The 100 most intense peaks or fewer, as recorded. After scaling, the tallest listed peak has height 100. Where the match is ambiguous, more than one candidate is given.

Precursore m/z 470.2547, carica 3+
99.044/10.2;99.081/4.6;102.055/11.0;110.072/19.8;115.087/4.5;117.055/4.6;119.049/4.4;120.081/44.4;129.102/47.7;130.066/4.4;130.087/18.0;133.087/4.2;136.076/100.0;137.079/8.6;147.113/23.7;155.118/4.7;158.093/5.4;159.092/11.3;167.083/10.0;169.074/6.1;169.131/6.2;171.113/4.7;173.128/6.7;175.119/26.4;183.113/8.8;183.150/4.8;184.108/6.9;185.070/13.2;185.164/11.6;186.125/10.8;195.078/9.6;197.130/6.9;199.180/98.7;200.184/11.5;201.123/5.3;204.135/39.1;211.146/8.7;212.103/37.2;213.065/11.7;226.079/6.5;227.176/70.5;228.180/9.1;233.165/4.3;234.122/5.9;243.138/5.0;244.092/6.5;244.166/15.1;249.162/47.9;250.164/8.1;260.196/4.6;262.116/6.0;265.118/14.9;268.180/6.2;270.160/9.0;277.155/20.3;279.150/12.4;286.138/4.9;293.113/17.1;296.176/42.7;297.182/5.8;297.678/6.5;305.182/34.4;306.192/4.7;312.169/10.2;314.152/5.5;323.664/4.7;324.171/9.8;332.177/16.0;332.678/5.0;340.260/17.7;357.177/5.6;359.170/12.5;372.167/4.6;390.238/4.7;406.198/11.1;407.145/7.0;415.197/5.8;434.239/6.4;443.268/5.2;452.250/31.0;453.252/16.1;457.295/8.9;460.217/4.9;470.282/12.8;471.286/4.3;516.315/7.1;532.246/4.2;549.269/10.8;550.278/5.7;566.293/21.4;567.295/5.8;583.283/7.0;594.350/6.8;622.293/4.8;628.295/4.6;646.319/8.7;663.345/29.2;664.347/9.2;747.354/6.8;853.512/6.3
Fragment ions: imm E 102.055 | imm F 120.081 | y1-H2O 129.102 | y1-NH3 130.087 | imm Y 136.076 | imm Y M+1 137.079 | y1 147.113 | internal NP-CO 184.108 | y2-H2O 186.125 | a2 199.180 | a2 M+1 200.184 | y2 204.135 | internal NP 212.103 | b2 227.176 | b2 M+1 228.180 | internal EN 244.092 | internal LY-CO 249.162 | internal LY-CO M+1 250.164 | internal YE-CO 265.118 | internal LY 277.155 | internal YE 293.113 | y3 305.182 | y6-NH3++ 323.664 | y6++ 332.177 | y6++ M+1 332.678 | b3 340.260 | internal PNF 359.170 | internal ILY 390.238 | internal LYE 406.198 | y4-H2O 434.239 | y4 452.250 | y4 M+1 453.252 | internal PNFT 460.217 | y5-NH3 549.269 | y5 566.293 | y5 M+1 567.295 | y10-NH3++ 583.283 | y6-NH3 646.319 | y6 663.345 | y6 M+1 664.347
First choice: IILYENPNFTGK - 99%
Mods: none | Theoretical neutral mass: 1407.7398 Da | Error: +1.7 ppm | Explained intensity: 65% | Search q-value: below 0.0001 | Protein: Beta-crystallin B2 (Crybb2, P62696) | Location: 109-120 | Observed mass: 1407.742 Da

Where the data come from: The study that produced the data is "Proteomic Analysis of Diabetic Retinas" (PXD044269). The biological material was derived from Mus musculus. Experimental condition: strain: C57BL/6J; material: retina; extract: global proteome (no glycan enrichment). Proteolytic enzyme: trypsin. Note that the data were acquired on LTQ Orbitrap Velos with HCD fragmentation.